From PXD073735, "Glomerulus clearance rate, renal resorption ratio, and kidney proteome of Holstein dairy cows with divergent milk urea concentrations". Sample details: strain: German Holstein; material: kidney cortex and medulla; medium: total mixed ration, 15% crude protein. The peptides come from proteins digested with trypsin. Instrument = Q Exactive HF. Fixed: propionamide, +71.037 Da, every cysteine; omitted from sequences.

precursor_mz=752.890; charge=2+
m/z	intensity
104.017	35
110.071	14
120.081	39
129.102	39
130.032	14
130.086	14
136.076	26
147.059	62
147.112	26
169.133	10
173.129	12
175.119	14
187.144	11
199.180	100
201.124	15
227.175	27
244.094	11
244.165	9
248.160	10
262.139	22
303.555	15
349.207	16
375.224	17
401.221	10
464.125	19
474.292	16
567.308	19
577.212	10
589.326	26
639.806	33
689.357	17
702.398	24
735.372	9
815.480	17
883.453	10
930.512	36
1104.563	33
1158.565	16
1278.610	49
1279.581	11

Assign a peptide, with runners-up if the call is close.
{"LICCDILDVLDK": 0.99}

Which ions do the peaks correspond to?
mz,ion
147.11,y1
262.14,y2
375.22,y3
474.29,y4
702.40,y6
815.48,y7
930.51,y8
1104.56,y9
1278.61,y10
639.81,y10++
227.18,b2
401.22,b3
129.10,y1-H2O
130.09,y1-NH3
199.18,a2
464.13,CCD internal
577.21,ICCD internal

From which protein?
14-3-3 protein epsilon (YWHAE, P62261), residues 95 to 106.